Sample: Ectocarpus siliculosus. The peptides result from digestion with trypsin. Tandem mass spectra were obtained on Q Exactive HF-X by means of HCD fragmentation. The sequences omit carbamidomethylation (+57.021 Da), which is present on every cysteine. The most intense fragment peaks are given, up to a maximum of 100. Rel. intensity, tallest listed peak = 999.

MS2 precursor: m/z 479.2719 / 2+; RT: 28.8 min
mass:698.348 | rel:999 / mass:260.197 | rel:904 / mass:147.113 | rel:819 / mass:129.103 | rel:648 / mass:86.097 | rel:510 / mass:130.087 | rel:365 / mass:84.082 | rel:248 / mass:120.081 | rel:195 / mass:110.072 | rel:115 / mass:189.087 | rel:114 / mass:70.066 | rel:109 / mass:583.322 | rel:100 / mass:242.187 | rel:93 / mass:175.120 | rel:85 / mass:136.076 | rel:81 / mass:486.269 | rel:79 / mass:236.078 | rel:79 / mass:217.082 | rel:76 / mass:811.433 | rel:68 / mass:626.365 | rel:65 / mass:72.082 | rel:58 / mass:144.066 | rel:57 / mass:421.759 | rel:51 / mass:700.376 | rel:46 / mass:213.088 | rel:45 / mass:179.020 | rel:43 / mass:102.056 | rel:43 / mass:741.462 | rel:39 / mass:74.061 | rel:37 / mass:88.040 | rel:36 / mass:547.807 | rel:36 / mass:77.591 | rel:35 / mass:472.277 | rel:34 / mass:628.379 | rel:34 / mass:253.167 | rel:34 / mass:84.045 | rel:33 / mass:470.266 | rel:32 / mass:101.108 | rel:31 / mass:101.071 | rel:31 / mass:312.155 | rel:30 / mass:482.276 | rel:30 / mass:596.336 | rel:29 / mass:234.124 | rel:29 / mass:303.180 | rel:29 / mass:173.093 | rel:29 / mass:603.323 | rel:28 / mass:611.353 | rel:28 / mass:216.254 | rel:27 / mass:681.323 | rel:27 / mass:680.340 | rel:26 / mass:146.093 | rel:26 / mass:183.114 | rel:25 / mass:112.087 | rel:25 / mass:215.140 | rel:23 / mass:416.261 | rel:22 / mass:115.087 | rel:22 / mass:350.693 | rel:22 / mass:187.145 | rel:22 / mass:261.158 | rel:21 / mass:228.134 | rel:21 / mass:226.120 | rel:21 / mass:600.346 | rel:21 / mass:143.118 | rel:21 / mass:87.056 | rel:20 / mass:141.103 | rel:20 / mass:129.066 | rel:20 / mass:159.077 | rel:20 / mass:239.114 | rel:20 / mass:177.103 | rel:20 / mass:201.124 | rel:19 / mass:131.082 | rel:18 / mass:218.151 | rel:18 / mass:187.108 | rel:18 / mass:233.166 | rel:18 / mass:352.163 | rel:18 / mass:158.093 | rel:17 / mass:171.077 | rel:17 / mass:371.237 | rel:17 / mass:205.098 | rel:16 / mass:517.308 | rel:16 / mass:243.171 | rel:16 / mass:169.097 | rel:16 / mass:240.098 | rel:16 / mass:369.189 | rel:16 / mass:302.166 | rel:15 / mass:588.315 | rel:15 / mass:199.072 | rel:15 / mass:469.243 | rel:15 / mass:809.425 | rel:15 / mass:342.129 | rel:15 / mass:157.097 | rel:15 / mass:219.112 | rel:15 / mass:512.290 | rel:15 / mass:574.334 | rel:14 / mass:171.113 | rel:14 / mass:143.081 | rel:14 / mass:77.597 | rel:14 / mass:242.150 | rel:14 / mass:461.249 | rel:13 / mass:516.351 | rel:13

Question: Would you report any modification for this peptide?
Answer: No modification to report.

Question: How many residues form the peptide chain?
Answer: Its length is 8 residues.

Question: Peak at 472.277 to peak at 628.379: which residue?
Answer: A gap of 156.102 fits arginine (R), residue mass 156.101.

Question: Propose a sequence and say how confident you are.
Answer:
#1 DTIRPDIK (prob. 0.99)

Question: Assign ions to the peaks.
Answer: imm. P 70.07, imm. T 74.06, imm. K-NH3 84.08, imm. L/I 86.10, a1 88.04, imm. K 101.11, imm. R-NH3 112.09, y1-H2O 129.10, y1-NH3 130.09, y1 147.11, int. TI-CO 187.15, a2 189.09, b2-H2O 199.07, int. PD 213.09, int. TI 215.14, b2 217.08, y2-H2O 242.19, y2-NH3 243.17, y2 260.20, b3-H2O 312.16, int. RPD 369.19, y6++ 371.24, y7++ 421.76, b4-NH3 469.24, precursor-H2O++ 470.27, y4 472.28, int. IRPD 482.28, b4 486.27, b5 583.32, y5-NH3 611.35, y5 628.38, b6-H2O 680.34, b6-NH3 681.32, b6 698.35, y6 741.46, b7 811.43

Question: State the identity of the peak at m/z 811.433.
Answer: The m/z 811.433 peak is b7, meaning the first 7 residues (DTIRPDI), charge 1+.

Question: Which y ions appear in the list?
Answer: y1, y2, y4, y5, y6 and y7.

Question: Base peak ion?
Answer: m/z 698.348 is labelled b6, which refers to the first 6 residues (DTIRPD), charge 1+.

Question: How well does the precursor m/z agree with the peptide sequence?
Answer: The calculated value is m/z 479.2718, and the resulting error is +0.2 ppm.